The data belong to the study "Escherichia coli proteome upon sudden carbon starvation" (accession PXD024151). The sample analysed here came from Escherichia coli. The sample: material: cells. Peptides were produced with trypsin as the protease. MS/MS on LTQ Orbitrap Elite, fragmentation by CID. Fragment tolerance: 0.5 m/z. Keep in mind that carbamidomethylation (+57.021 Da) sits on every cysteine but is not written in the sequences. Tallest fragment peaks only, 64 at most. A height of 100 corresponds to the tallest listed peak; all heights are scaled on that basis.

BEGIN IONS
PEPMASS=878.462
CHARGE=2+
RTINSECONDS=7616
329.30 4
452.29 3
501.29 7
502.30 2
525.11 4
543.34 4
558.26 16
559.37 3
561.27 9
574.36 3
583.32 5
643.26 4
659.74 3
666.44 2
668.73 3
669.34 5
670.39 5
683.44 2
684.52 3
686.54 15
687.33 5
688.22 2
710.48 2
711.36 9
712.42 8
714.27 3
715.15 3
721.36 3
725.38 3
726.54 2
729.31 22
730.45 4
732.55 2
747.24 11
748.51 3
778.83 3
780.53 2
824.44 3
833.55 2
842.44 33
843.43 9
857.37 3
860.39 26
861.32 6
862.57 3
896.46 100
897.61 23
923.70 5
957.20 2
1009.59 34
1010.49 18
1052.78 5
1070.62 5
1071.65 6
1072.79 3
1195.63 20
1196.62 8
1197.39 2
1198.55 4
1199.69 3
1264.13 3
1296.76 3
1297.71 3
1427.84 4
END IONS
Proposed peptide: SIQMTWLPIQGPEQK
Assignment confidence: confident, 99%
PTMs: none
Elemental formula: C79H126N20O23S
Calculated monoisotopic mass: 1754.9025 Da
Share of listed intensity explained: 71%
Backbone bonds with an ion: 8 of 14
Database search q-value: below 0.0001
Species: Escherichia coli
Neutral mass: 1754.909 Da
Order not fixed by the main ion series: S1-Q3, P8-I9, P12-K15
Peaks accounted for:
501.29 y4
558.26 y5
896.46 y8
1009.59 y9
1195.63 y10
1296.76 y11
1427.84 y12
329.30 b3
561.27 b5
747.24 b6
860.39 b7
1070.62 b9
1198.55 b10
669.34 y6-NH3
543.34 b5-H2O
729.31 b6-H2O
842.44 b7-H2O
502.30 y4 iso1
559.37 y5 iso1
861.32 b7 iso1
897.61 y8 iso1
1010.49 y9 iso1
1196.62 y10 iso1
1199.69 b10 iso1
1297.71 y11 iso1